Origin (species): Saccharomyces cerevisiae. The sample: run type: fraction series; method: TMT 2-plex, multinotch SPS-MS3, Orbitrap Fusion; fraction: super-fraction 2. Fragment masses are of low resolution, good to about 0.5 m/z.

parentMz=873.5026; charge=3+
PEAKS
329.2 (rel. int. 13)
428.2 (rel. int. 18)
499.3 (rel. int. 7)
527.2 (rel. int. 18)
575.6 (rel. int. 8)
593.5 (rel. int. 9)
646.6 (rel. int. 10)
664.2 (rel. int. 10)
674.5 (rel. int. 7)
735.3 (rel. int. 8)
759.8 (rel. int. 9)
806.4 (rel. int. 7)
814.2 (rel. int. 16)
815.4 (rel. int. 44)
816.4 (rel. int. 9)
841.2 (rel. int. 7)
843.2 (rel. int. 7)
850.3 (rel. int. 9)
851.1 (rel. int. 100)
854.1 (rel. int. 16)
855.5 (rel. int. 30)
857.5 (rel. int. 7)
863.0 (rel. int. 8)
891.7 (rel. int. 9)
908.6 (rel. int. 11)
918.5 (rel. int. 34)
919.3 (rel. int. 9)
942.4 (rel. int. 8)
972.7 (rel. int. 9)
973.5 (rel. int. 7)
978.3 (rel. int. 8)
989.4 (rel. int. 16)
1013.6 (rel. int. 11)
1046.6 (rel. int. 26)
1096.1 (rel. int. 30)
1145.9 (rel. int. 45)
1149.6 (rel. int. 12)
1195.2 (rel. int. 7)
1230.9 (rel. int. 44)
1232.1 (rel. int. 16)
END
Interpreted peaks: 329.2: b1; 428.2: b2; 499.3: a3; 527.2: b3; 575.6: y7++; 646.6: y9++; 664.2: y4 or b11++; 674.5: b4; 735.3: y5; 806.4: y13-H2O++; 815.4: y13++; 851.1: y14++; 908.6: y15++; 918.5: b6; 919.3: b6 iso1; 942.4: b15++; 978.3: b16++; 989.4: b7; 1013.6: b17++; 1046.6: y17++; 1096.1: y18++; 1145.9: y19++; 1149.6: y7
Top candidate: (+229.16)-VVVFEDAPAGIAAGK(+229.16)AAGC(+57.02)K(+229.16)
Confidence: near certain
Also possible: n/a
Formula: C109[13C]12H199N26[15N]3O32S
Calculated monoisotopic mass: 2617.4870 Da
Intensity explained: 68%
Stretches of unproven order: P8-I11, G14-K15, G18-K20